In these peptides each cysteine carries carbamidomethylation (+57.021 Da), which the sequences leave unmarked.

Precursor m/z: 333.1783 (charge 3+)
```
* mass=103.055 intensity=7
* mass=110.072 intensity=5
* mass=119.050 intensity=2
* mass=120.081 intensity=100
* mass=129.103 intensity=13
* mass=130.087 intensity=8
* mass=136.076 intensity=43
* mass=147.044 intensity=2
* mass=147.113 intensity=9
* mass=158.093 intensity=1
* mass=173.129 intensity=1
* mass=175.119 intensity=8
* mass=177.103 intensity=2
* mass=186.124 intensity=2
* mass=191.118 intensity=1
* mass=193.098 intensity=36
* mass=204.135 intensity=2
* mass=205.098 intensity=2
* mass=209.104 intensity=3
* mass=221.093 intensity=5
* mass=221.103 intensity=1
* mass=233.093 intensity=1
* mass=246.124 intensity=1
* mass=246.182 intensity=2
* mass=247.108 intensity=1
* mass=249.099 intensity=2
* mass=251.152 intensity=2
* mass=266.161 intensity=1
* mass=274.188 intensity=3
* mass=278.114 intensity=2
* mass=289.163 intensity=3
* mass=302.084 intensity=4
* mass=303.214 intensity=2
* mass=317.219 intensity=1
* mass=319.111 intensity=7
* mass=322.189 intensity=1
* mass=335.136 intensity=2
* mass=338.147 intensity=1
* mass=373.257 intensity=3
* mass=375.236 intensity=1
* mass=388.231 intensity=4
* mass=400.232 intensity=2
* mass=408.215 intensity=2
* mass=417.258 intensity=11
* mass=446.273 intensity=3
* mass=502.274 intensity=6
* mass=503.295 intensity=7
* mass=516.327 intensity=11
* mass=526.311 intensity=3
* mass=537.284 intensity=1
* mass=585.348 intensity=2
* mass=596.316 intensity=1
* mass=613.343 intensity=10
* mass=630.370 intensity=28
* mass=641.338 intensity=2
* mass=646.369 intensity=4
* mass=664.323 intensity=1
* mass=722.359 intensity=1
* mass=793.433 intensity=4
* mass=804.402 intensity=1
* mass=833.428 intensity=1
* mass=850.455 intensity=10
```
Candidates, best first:
1) FGYNVNRK | confident
Formula: C45H68N14O12
Calculated mass: 996.5141 Da
Precursor mass error: -1.0 ppm
Intensity explained: 74%
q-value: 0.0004
From protein: Nucleolar protein 16 (Nop16, Q9CPT5)
Position in protein: 13-20
Species: Mus musculus
Neutral mass: 996.513 Da
Order not fixed by the main ion series: none
Matched peaks: {"147.113": "y1+", "303.214": "y2+", "417.258": "y3+", "516.327": "y4+", "630.370": "y5+", "793.433": "y6+", "850.455": "y7+", "205.098": "b2+", "129.103": "y1-H2O+", "130.087": "y1-NH3+", "400.232": "y3-NH3+", "613.343": "y5-NH3+", "833.428": "y7-NH3+", "177.103": "a2+", "193.098": "int(GY-CO)", "221.093": "int(GY)", "278.114": "int(YN)", "335.136": "int(GYN)", "120.081": "immonium F", "136.076": "immonium Y"}

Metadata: The sample analysed here came from Mus musculus. Proteolysis: trypsin. Acquired on Q Exactive HF. The peak lists were processed by MaxQuant, which moves fragments of known charge to their 1+ m/z.